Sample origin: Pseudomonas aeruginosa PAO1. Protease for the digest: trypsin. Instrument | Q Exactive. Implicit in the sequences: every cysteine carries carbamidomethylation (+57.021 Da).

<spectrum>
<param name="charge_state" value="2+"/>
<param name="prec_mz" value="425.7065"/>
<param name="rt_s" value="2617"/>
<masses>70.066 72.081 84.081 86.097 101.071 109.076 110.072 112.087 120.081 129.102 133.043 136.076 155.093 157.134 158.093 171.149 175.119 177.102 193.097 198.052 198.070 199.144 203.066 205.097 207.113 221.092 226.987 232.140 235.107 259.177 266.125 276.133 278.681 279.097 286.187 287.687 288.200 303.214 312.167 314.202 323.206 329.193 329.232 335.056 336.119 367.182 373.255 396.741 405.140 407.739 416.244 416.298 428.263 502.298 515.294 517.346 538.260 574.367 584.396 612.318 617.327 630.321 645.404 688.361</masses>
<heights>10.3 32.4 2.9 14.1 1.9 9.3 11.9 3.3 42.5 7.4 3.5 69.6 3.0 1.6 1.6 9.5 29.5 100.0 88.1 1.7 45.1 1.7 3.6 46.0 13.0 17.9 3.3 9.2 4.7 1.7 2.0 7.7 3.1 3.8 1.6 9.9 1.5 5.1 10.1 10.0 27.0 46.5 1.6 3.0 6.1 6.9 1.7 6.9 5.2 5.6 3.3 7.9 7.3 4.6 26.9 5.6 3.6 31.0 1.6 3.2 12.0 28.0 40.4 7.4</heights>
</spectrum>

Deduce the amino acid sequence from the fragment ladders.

For precursor m/z 425.7065 and charge 2+: neutral mass 849.398 Da.

The y ions, taken from the C-terminus, build up from water plus a proton (19.018):
y1 175.119: +156.101 = R
y2 232.140: +57.021 = G
y3 329.193: +97.053 = P
y4 428.263: +99.070 = V
y5 515.294: +87.031 = S
y6 630.321: +115.027 = D
Final y -> MH+: 220.08 = a gap (could be G + Y, in either order)

b series, N-terminal residue first, counted from a proton (1.007):
b2 221.092: +220.085 = a gap (could be G + Y, in either order)
b3 336.119: +115.027 = D

Putting the steps together: <gap 220.085>DSVPGR. This is not a full sequence.

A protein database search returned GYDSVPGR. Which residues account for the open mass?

Gap 220.085 -> GY (220.085)
The peptide's calculated mass is 849.398 Da.

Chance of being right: 99%
Annotated peaks:
y1 +R 175.119
y2 +G 232.140
y3 +P 329.193
y4 +V 428.263
y5 +S 515.294
y6 +D 630.321
b2 +GY 221.092
b3 +D 336.119
y1-NH3 158.093
y3-NH3 312.167
b4-H2O 405.140
a2 193.097
int DS 203.066
int YD 279.097
imm. P 70.066
imm. V 72.081
imm. R-NH3 112.087
imm. Y 136.076
Likely also present: GFAGTIKR (2+), giving b2 205.097, b3 276.133, y2 303.214, y3 416.298, y4 517.346, y5 574.367, y6 645.404